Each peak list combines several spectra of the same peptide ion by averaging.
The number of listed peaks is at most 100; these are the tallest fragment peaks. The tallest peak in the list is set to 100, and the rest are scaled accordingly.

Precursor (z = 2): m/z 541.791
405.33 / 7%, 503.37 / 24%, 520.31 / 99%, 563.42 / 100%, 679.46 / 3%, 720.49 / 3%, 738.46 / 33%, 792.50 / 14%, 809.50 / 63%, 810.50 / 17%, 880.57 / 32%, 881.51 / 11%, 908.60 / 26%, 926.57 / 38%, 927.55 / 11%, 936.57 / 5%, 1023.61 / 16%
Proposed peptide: RFTDFAAVR (secure, 99%)
Formula: C49H75N15O13; Calculated mass: 1081.5669 Da; Bonds covered: 6 of 8; Residues the ladder does not order: F2-T3, F5-A6
Matched peaks:
* 405.33 = b(3)
* 503.37 = b(4)-17
* 520.31 = b(4)
* 563.42 = y(5)
* 720.49 = b(6)-18
* 738.46 = b(6)
* 792.50 = b(7)-17
* 809.50 = b(7)
* 810.50 = b(7) 13C
* 908.60 = b(8)
* 926.57 = y(8)
* 927.55 = y(8) 13C

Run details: Taxon: Zea mays. Method used for fragmentation: HCD. Expect fragment mass errors of up to 0.5 m/z.